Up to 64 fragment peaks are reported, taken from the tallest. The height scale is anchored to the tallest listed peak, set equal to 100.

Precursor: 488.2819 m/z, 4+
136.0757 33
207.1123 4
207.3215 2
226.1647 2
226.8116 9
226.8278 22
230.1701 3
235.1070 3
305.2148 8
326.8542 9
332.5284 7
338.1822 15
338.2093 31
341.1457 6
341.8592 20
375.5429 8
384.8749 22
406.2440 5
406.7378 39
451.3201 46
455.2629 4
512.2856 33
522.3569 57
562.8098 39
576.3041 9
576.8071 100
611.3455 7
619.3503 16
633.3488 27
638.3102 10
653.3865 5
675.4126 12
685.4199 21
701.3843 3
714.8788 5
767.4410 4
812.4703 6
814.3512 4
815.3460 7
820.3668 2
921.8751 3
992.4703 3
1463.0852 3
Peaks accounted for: 576.81 [b7++] | 522.36 [y2+] | 451.32 [y1+] | 406.74 [b4++] | 136.08 [Imm-Y] | 512.29 [b6++] | 338.21 [b3++] | 633.35 [b8++] | 384.87 [b7+++] | 685.42 [y3+] | 341.86 [b6+++] | 675.41 [b3+] | 305.21 [intact tag] | 341.15 [PNE internal] | 812.47 [b4+] | 714.88 [b9++] | 207.11 [YA-CO internal] | 455.26 [b5++] | 235.11 [YA internal] | 226.16 [y1++]
Ranked matches:
1. [TMTpro]-RVN[Deamidated]HPNELYAK[TMTpro] (confident, 98%)
Modifications: a TMTpro tag on the N-terminus, deamidation on N3 and a TMTpro tag on K11
Chemical formula: C75[13C]14H142N20[15N]4O24
Monoisotopic mass: 1949.0980 Da

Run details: Enzyme used for proteolysis: trypsin. Data were collected on Orbitrap Fusion Lumos.